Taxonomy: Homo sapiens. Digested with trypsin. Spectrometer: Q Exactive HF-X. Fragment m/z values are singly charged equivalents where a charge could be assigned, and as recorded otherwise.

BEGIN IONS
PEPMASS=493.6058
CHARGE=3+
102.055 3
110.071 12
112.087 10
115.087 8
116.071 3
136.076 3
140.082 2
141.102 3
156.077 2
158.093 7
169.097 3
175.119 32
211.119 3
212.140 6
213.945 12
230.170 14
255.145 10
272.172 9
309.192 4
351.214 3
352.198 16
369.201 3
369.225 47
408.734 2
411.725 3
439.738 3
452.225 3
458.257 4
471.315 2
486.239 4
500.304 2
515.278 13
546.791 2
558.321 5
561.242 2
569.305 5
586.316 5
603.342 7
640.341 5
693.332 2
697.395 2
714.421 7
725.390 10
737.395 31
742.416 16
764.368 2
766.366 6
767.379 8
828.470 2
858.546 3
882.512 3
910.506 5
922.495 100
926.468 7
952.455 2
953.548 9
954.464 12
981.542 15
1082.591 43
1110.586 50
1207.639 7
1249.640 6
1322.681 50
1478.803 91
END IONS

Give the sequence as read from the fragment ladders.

Precursor (3+) at m/z 493.6058: neutral mass 1477.796 Da.

y ladder, read from the C-terminal end, beginning with water plus a proton (19.018):
y1 175.119: +156.101 = R
y2 272.172: +97.053 = P
y3 369.225: +97.053 = P
y5 569.305: +200.080 = possibly A + E (order not shown)
y6 640.341: +71.036 = A
y7 737.395: +97.054 = P
From the final y ion to the full peptide (MH+): 741.41 = a gap that this step does not resolve

Take a proton (1.007) as the start and read the b series from the N-terminus:
b ion 458.257: +457.250 = possibly M + P, or N + N, after taking off the terminal +229.16 (order not shown)
b ion 515.278: +57.021 = G
b ion 586.316: +71.038 = A
b ion 742.416: +156.100 = R
b ion 910.506: +168.090 = possibly A + P (order not shown)
b ion 981.542: +71.036 = A
b ion 1110.586: +129.044 = E
b ion 1207.639: +97.053 = P
From: last b ion; to: whole peptide (MH+ - H2O); difference: 253.15 = possibly P + R (order not shown)

So far the sequence reads <457.250>GARPAAEPPR, with masses in place of the unread parts.

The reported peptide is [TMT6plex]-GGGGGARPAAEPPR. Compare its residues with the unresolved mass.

[TMT6plex]-GGGG accounts for the 457.250 gap (calc. 457.249).
The whole peptide comes to 1477.795 Da, against 1477.796 measured.

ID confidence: secure, 99%
Peaks accounted for:
  1478.803 precursor
  1110.586 b11
  369.225 y3
  1082.591 a11
  175.119 y1
  737.395 y7
  742.416 b7
  352.198 y3-NH3
  981.542 b10
  230.170 whole tag
  515.278 b5
  255.145 y2-NH3
  112.087 immonium R-NH3
  725.390 b7-NH3
  272.172 y2
  953.548 a10
  714.421 a7
  158.093 y1-NH3
  1207.639 b12
  586.316 b6
  569.305 y5
  910.506 b9
  558.321 a6
  640.341 y6
  458.257 b4
  102.055 immonium E
  882.512 a9
  369.201 y7^2
  351.214 y3-H2O
  411.725 b8-NH3^2
  546.791 b11-H2O^2